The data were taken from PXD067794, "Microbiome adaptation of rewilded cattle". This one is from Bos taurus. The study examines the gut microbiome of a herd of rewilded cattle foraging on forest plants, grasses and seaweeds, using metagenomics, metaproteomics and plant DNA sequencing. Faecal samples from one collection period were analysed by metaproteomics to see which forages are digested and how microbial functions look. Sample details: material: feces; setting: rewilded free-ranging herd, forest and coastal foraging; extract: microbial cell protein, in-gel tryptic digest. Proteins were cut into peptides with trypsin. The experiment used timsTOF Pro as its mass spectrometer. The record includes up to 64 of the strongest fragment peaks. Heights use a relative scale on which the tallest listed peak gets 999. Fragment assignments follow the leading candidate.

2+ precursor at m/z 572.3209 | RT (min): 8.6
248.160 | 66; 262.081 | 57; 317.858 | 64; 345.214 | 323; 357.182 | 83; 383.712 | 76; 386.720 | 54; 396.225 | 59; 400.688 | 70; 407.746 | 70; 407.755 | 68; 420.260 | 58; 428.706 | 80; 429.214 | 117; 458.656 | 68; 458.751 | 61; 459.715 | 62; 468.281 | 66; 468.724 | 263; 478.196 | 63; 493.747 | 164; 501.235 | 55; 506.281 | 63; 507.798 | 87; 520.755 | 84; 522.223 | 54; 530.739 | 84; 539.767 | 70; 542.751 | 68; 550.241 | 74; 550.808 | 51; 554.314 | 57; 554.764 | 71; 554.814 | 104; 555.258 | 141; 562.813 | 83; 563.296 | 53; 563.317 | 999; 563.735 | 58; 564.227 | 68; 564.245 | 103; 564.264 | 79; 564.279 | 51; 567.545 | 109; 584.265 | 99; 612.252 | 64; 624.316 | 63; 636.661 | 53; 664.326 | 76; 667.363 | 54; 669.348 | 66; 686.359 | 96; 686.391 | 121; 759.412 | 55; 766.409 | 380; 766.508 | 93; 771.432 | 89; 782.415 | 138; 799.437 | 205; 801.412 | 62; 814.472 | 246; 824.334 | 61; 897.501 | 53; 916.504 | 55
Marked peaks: y2 +TK 248.16, y3 +P 345.21, y6 +NNI 686.39, y7 +K 814.47, y7^2 407.75, y9^2 +TV 507.80, b6 686.36, b7 +I 799.44, y6-17 669.35, b7-17 782.42, prec-18^2 563.32
Putative IDs: {"ETVKNNIPTK": 0.99}
Chemical formula: C49H86N14O17
Theoretical neutral mass: 1142.6295 Da
Error: -2.0 ppm
Explained intensity: 36%
Protein: Fibrinogen beta chain (FGB, P02676)
Location: 162-171
Organism: Bos taurus
Precursor neutral mass: 1142.627 Da
Peptide ends: one end was not made by the enzyme